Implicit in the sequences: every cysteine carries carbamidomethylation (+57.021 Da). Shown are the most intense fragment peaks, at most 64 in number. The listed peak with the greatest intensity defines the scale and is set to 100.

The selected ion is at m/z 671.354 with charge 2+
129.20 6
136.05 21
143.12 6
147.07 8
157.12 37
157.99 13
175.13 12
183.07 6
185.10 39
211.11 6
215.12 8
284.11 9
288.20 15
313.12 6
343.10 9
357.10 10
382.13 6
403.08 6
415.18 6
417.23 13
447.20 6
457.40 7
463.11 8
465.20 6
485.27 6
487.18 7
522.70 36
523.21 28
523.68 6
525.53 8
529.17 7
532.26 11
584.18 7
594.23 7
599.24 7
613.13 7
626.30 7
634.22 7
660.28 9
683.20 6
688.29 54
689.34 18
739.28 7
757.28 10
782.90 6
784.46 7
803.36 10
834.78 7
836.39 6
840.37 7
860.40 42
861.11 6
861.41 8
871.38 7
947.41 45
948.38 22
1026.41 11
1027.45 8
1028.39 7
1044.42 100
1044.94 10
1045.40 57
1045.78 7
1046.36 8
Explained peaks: y1 +R = 175.13, y2 +L = 288.20, y3 +E = 417.23, y4 +D = 532.26, y6 +GV = 688.29, y7 +N(deam) = 803.36, y8 +G = 860.40, y9 +S = 947.41, y10 +P = 1044.42, y10++ = 522.70, b2 +AI = 185.10, a2 = 157.12, a7 = 626.30, y10-H2O or a11 = 1026.41, y6 iso1 = 689.34, y9 iso1 = 948.38
Shortlist:
1. AIIPSGN(deam)GVDELR: 95%
PTMs: deamidation on N7; Calculated mass: 1340.6936 Da; Share of listed intensity explained: 52%; Backbone bonds with an ion: 10 of 12; Source protein: Isoleucine--tRNA ligase (ileS, Q10YK7); Observed mass: 1340.693 Da; Residues the ladder does not order: A1-I2, G8-V9

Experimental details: Organism of origin: Trichodesmium erythraeum IMS101. Sample conditions: strain: IMS101. Peptides were produced with trypsin as the protease. The measurements were made on Orbitrap Fusion. Fragment tolerance: 0.5 m/z.